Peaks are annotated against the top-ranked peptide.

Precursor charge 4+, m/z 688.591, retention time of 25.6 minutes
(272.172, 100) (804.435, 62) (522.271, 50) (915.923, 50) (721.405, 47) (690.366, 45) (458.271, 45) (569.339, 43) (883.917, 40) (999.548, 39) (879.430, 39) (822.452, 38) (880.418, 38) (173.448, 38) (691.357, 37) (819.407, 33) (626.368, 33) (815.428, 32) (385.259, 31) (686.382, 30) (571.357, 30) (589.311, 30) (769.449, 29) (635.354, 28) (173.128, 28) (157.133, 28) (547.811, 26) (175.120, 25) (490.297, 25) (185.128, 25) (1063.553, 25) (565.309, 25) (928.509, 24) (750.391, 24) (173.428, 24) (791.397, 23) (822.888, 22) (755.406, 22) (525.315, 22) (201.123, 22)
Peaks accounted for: y(1)+ +R = 175.12, y(4)+ +SLM[Oxidation] = 522.27, y(5)+ +I = 635.35, y(6)+ +D = 750.39, y(7)+ +E = 879.43, y(9)+ +AI = 1063.55, y(15)++ = 822.89, y(17)++ +GE = 915.92, b(2)+ +IA = 185.13, b(6)+ = 565.31, b(8)+ +GV = 721.41, b(9)+ +T = 822.45, b(19)++ = 880.42, y(4)-CH4SO+ = 458.27, y(5)-CH4SO+ = 571.36, y(7)-CH4SO+ = 815.43, y(8)-CH4SO+ = 928.51, y(9)-CH4SO+ = 999.55, y(17)-CH4SO++ = 883.92, b(9)-H2O+ = 804.44, a(2)+ = 157.13
Potential peptides:
  IAATHAGVTVGEDGGSHQAIEDISLM[Oxidation]R 0.99
Modifications: oxidation on M26
Elemental formula: C114H187N35O42S
Calculated monoisotopic mass: 2750.3294 Da
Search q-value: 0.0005
From protein: Transketolase, central and C-terminal (Sedoheptulose-7-phosphate:D-glyceraldehyde-3-phosphate glycolaldehydetransferase) (tkt', Q185J5)
Neutral mass: 2750.335 Da

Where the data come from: Species sampled: Clostridioides difficile 630. Recorded for this sample: strain: 630; material: cell lysate; extract: RNA-bait pull-down eluate (streptavidin beads). The digestion used trypsin. Peptides were fragmented with HCD and the spectra were recorded on Orbitrap Fusion.